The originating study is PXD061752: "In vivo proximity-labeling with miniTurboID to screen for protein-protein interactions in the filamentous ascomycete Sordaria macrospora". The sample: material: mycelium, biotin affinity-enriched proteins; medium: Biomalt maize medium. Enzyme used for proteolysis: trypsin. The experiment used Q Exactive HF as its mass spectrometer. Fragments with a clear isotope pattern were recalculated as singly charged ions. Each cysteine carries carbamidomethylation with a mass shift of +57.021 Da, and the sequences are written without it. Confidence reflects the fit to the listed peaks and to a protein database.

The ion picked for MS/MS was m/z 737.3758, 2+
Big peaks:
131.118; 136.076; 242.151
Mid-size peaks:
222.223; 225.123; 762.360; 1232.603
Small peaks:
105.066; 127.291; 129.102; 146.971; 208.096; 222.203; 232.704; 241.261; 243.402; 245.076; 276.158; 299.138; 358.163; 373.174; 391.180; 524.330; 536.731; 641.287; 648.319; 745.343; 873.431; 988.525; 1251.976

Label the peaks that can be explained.
276.158 (y2), 391.180 (y3), 648.319 (y6), 762.360 (y7), 988.525 (y9), 1232.603 (y11), 242.151 (b2), 129.102 (y1-H2O), 373.174 (y3-H2O), 745.343 (y7-NH3), 225.123 (b2-NH3), 245.076 (internal-ED), 358.163 (internal-EDL)

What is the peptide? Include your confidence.
LQEDLINSGLDEK, probability 99%

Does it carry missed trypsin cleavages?
None present.

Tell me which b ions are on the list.
b2.

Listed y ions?
y2, y3, y6, y7, y9 and y11.